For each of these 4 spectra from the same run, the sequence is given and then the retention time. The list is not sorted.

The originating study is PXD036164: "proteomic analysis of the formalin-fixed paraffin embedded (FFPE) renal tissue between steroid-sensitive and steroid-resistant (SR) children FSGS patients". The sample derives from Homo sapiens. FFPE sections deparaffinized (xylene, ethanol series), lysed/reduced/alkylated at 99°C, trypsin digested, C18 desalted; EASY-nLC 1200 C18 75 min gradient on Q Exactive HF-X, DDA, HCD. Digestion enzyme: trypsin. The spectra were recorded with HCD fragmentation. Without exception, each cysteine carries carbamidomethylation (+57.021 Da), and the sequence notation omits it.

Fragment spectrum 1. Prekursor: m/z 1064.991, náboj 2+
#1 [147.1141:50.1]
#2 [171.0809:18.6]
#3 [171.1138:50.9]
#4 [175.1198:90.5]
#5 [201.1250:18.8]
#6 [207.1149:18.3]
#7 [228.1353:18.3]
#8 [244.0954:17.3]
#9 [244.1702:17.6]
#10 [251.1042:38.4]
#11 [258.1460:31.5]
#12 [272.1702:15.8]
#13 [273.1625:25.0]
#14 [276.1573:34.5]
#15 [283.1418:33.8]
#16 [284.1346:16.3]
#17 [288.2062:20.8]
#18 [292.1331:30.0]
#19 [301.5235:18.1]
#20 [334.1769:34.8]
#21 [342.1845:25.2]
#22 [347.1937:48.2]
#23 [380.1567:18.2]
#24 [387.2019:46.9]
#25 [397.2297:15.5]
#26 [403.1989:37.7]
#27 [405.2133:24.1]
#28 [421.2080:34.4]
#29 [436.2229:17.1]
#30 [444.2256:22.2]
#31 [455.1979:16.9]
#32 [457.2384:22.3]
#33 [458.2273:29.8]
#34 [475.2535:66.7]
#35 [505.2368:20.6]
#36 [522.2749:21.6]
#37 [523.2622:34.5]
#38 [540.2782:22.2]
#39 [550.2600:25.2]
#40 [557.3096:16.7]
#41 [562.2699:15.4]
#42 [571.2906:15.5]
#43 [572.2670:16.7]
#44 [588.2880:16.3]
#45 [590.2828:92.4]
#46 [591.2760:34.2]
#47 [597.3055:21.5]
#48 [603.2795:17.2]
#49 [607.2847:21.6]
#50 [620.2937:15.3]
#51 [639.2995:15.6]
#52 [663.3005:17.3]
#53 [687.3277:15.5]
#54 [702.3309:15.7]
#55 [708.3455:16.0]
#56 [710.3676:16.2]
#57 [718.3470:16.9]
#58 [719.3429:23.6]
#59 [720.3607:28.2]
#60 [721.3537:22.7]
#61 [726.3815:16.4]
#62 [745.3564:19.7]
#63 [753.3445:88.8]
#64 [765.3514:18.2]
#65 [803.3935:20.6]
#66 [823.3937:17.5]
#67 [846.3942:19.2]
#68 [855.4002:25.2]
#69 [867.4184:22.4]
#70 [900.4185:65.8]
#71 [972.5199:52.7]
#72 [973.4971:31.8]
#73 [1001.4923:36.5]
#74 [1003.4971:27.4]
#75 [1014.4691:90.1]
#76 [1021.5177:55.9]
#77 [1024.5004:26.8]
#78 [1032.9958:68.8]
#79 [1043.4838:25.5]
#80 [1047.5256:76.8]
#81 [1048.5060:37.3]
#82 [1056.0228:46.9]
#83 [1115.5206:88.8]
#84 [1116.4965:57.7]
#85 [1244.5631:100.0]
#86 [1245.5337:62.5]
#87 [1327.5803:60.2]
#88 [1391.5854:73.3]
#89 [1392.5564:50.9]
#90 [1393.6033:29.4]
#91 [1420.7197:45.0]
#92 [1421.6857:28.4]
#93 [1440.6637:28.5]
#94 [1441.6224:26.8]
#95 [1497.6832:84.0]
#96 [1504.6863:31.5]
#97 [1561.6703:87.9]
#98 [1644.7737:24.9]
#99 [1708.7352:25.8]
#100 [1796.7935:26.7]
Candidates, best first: {"GIYSFGLM(+15.99)ETNFYDQAEK": 0.99}
Interpreted peaks: 1244.5631 (y10) | 590.2828 (y5) | 1014.4691 (b9) | 753.3445 (y6) | 1115.5206 (b10) | 1561.6703 (y13) | 1391.5854 (y11) | 475.2535 (y4) | 900.4185 (y7) | 1327.5803 (y11-CH4SO) | 171.1138 (b2) | 147.1141 (y1) | 347.1937 (y3) | 403.1989 (b4-H2O) | 334.1769 (b3) | 276.1573 (y2) | 421.2080 (b4) | 258.1460 (y2-H2O) | 1504.6863 (y12) | 292.1331 (internal SFG) | 458.2273 (y4-NH3) | 1440.6637 (y12-CH4SO) | 720.3607 (b7-H2O) | 1708.7352 (y14) | 550.2600 (b5-H2O) | 1644.7737 (y14-CH4SO) | 405.2133 (internal SFGL) | 867.4184 (b8-H2O) | 457.2384 (y4-H2O) | 607.2847 (b6-H2O) | 455.1979 (internal YSFG) | 572.2670 (y5-H2O)
Recorded at 46.3 min

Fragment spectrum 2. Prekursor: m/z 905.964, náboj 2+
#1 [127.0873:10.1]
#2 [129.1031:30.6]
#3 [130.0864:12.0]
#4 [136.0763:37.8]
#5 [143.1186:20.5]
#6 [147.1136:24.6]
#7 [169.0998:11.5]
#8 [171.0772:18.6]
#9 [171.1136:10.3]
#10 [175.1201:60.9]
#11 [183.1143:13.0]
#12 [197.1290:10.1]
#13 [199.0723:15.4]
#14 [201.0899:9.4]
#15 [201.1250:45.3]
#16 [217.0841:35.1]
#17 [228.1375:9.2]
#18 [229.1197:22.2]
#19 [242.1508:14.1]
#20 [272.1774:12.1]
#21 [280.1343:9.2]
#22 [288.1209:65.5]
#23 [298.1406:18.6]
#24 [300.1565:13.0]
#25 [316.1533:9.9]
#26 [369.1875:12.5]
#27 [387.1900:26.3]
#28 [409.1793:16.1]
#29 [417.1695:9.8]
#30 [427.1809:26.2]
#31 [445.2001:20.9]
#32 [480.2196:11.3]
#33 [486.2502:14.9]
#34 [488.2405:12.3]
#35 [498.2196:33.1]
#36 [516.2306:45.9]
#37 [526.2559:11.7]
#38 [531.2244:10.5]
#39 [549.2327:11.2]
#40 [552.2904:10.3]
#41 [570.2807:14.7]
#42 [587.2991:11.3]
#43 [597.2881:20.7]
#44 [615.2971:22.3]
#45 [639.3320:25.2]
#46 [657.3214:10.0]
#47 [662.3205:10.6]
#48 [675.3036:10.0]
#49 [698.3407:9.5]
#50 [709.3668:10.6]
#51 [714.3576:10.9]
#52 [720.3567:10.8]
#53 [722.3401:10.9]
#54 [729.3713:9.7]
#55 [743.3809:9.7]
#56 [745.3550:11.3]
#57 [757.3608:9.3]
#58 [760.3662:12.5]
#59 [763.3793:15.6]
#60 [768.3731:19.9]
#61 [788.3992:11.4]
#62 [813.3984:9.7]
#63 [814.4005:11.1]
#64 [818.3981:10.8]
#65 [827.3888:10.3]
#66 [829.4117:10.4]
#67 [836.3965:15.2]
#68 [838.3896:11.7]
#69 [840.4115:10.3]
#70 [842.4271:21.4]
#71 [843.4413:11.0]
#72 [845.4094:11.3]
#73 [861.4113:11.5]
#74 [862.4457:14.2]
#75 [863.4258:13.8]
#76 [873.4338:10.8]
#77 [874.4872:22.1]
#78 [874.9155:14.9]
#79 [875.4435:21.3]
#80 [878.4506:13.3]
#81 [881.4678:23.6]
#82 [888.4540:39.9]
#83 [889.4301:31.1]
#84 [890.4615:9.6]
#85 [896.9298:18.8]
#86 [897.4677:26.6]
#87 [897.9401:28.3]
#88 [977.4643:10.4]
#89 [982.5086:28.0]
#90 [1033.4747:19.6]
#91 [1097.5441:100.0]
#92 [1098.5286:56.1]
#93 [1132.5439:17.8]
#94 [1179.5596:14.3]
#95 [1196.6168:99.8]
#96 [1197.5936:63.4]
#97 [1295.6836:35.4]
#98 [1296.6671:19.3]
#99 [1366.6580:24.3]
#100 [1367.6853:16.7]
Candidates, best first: {"EVSEAVVDTLESEYLK": 0.99}
Interpreted peaks: 1097.5441 (y9) | 1196.6168 (y10) | 288.1209 (internal SEA) | 516.2306 (b5) | 201.1250 (a2) | 136.0763 (Y immonium) | 1295.6836 (y11) | 498.2196 (b5-H2O) | 129.1031 (y1-H2O) | 982.5086 (y8) | 387.1900 (internal VSEA) | 427.1809 (b4-H2O) | 639.3320 (y5) | 147.1136 (y1) | 881.4678 (y7) | 615.2971 (b6) | 229.1197 (b2) | 445.2001 (b4) | 597.2881 (b6-H2O) | 768.3731 (y6) | 896.9298 (precursor-H2O^2) | 298.1406 (b3-H2O) | 1179.5596 (y10-NH3) | 300.1565 (internal EAV) | 488.2405 (a5) | 130.0864 (y1-NH3) | 714.3576 (b7) | 829.4117 (b8) | 316.1533 (b3)
Recorded at 34.4 min

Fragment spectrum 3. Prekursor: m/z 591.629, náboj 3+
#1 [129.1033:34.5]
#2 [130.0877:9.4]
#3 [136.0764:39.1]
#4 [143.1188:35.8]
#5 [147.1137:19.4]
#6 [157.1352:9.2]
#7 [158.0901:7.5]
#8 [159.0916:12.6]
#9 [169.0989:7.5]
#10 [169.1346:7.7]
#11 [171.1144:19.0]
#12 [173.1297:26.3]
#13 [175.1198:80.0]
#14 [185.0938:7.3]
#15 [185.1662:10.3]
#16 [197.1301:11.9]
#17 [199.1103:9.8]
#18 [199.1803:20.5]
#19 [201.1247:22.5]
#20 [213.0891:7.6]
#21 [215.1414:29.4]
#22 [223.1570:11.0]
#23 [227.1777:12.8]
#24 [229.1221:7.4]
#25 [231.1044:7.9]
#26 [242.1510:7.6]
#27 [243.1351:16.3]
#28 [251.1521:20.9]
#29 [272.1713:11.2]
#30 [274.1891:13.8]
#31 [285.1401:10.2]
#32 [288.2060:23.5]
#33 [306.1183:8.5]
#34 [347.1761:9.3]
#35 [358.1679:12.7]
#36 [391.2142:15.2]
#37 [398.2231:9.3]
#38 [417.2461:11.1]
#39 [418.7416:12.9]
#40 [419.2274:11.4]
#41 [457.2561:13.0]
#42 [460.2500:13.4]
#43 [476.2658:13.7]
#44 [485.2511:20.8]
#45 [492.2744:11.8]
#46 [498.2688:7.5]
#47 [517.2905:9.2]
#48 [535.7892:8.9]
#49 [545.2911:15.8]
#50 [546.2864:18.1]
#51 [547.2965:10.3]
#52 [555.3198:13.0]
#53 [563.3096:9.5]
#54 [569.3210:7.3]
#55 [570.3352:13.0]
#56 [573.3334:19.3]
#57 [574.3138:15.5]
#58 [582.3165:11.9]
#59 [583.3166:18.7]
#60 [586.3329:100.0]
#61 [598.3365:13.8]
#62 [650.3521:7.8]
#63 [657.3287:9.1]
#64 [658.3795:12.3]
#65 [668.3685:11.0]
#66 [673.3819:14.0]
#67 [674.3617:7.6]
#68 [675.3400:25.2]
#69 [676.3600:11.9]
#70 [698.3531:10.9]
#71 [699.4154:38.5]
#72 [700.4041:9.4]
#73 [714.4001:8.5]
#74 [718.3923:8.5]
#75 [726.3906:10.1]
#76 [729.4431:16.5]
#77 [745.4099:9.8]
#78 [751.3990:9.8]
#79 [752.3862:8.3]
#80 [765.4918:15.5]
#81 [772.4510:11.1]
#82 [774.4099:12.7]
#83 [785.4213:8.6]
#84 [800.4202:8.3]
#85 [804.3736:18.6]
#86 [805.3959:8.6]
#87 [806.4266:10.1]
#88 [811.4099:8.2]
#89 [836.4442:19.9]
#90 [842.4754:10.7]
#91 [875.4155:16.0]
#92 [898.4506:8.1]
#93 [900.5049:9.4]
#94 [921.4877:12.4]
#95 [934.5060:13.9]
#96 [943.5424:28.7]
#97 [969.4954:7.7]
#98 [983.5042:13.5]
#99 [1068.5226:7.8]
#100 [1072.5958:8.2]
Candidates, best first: {"TPAVEGLTEAEEEELR": 0.99}
Interpreted peaks: 175.1198 (y1) | 675.3400 (y5) | 288.2060 (y2) | 171.1144 (a2) | 804.3736 (y6) | 546.2864 (y4) | 875.4155 (y7) | 417.2461 (y3) | 668.3685 (b7) | 751.3990 (b8-H2O) | 199.1103 (b2) | 657.3287 (y5-H2O) | 898.4506 (b9) | 650.3521 (b7-H2O) | 969.4954 (b10) | 242.1510 (a3) | 158.0901 (y1-NH3)
Recorded at 31.5 min

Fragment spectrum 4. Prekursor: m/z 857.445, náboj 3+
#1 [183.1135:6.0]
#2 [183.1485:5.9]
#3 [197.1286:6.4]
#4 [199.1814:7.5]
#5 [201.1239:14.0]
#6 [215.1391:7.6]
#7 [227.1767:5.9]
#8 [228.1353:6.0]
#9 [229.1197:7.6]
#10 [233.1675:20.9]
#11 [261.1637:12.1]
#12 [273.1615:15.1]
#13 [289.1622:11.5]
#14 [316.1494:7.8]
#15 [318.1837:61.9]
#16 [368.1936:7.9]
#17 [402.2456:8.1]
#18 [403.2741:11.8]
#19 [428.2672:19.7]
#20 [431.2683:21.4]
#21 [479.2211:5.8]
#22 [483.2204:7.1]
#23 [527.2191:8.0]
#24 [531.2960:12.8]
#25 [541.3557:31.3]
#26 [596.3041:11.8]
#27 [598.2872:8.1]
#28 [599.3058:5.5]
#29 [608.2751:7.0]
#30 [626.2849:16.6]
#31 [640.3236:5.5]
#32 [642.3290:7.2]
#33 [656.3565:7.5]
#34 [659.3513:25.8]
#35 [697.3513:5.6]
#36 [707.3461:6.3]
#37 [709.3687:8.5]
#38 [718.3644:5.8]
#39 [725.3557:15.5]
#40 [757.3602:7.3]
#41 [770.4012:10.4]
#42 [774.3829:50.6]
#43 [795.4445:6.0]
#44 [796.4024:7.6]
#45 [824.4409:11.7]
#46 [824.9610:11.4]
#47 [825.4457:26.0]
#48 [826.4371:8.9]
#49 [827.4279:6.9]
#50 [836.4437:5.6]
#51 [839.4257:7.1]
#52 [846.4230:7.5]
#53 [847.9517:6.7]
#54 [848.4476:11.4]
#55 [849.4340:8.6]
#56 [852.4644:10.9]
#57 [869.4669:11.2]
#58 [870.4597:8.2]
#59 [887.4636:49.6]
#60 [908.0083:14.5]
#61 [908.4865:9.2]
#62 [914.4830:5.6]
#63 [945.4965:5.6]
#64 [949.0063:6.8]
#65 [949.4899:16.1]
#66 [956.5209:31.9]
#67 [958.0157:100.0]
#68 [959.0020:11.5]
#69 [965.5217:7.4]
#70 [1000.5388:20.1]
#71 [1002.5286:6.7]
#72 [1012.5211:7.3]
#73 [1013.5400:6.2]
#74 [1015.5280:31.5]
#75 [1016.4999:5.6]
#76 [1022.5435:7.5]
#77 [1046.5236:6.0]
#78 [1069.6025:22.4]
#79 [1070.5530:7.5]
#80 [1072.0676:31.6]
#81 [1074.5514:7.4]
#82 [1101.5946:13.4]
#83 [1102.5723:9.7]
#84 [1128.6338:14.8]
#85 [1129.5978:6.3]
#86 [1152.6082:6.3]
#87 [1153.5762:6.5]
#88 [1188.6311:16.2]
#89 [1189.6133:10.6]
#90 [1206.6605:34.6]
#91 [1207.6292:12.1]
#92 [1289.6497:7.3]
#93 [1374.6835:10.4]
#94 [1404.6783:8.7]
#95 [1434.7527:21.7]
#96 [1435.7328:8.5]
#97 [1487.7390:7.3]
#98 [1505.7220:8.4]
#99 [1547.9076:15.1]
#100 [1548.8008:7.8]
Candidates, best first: {"VTDYFVVAGLTDTSTLLDQEINR": 0.99}
Interpreted peaks: 774.3829 (y6) | 887.4636 (y7) | 659.3513 (y5) | 1000.5388 (y8) | 626.2849 (b5) | 1188.6311 (y10) | 725.3557 (b6) | 201.1239 (b2) | 1101.5946 (y9) | 531.2960 (y4) | 289.1622 (y2) | 1404.6783 (y12) | 1505.7220 (y13) | 402.2456 (y3) | 598.2872 (a5) | 527.2191 (internal TDYF) | 316.1494 (b3) | 1289.6497 (y11) | 1487.7390 (y13-H2O) | 757.3602 (y6-NH3) | 642.3290 (y5-NH3) | 608.2751 (b5-H2O) | 707.3461 (b6-H2O) | 183.1135 (b2-H2O) | 228.1353 (internal VAG) | 479.2211 (b4) | 914.4830 (y17-H2O^2)
Recorded at 70.5 min